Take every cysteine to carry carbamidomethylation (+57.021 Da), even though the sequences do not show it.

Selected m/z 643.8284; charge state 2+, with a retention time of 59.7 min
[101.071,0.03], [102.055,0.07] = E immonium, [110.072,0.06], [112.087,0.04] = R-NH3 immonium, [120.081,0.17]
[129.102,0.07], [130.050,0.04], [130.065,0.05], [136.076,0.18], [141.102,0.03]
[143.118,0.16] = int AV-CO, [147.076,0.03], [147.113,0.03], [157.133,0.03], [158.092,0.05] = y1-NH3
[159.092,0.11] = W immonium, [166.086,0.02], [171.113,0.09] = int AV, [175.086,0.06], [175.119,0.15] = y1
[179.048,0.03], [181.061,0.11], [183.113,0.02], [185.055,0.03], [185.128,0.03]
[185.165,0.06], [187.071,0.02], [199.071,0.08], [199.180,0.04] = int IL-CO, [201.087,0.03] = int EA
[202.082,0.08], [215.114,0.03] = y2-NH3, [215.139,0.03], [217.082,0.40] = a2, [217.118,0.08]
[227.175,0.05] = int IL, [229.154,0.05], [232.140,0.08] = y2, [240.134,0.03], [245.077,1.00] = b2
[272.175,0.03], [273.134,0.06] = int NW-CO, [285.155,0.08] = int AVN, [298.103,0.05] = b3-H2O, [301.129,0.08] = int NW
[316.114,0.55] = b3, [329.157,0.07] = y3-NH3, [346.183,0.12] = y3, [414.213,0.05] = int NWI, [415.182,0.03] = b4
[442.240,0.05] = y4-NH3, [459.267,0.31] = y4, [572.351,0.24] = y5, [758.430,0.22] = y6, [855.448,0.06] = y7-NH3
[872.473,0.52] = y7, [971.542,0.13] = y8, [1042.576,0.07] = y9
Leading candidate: DEAVNWILNGR 99%
Precursor error: +0.6 ppm; Intensity explained: 77%; Taxon: Synechococcus elongatus; Observed mass: 1285.642 Da; Termini: one end was not made by the enzyme; Order taken from the database: D1-E2

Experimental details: Taxonomy: Synechococcus elongatus PCC 7942 = FACHB-805. Recorded for this sample: strain: PCC 7942; material: isolated thylakoid membranes; genotype: wild type; medium: BG11; treatment: growth light (40 µmol photons m-2 s-1); time: 14 days. Digest: trypsin. Spectrometer: Q Exactive.